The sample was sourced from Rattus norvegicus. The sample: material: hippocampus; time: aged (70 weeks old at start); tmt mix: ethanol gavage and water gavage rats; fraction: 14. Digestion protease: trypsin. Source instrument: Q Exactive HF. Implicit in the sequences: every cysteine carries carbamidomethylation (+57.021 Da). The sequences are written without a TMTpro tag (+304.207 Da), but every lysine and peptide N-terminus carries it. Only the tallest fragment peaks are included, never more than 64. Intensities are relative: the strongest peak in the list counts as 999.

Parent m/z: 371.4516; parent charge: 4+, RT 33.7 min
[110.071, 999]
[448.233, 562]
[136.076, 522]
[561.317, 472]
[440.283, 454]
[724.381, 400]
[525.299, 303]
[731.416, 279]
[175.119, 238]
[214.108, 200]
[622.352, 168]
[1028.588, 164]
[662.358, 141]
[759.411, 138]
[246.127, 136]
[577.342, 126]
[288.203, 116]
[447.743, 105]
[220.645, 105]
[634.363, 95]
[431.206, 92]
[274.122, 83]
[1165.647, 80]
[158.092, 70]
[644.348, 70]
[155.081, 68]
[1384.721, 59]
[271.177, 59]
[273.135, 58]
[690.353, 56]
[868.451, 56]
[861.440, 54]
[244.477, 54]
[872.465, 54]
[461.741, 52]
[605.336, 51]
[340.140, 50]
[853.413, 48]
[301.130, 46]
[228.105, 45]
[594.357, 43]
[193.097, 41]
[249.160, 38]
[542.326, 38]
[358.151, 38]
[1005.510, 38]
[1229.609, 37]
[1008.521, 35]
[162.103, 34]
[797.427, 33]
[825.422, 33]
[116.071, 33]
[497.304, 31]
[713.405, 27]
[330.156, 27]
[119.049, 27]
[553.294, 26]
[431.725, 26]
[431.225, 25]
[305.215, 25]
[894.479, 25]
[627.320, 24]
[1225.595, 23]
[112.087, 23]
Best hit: PGYHYICLR [99%]
Modifications: only the fixed ones
Theoretical neutral mass: 1481.7774 Da
Neutral mass: 1481.777 Da
Order not fixed by the main ion series: P1-Y3
Peak identities: 175.119 (y1 +R); 288.203 (y2 +L); 448.233 (y3 +C); 561.317 (y4 +I); 724.381 (y5 +Y); 861.440 (y6 +H); 431.225 (y6(2+)); 622.352 (b3 +PGY); 759.411 (b4 +H); 461.741 (b5(2+) +Y); 158.092 (y1-NH3); 271.177 (y2-NH3); 431.206 (y3-NH3); 594.357 (a3); 731.416 (a4); 246.127 (internal IC-CO); 273.135 (internal YH-CO); 274.122 (internal IC); 301.130 (internal YH); 358.151 (internal GYH); 110.071 (immonium H); 112.087 (immonium R-NH3); 136.076 (immonium Y); 305.215 (intact tag); 431.725 (y6(2+) isotope)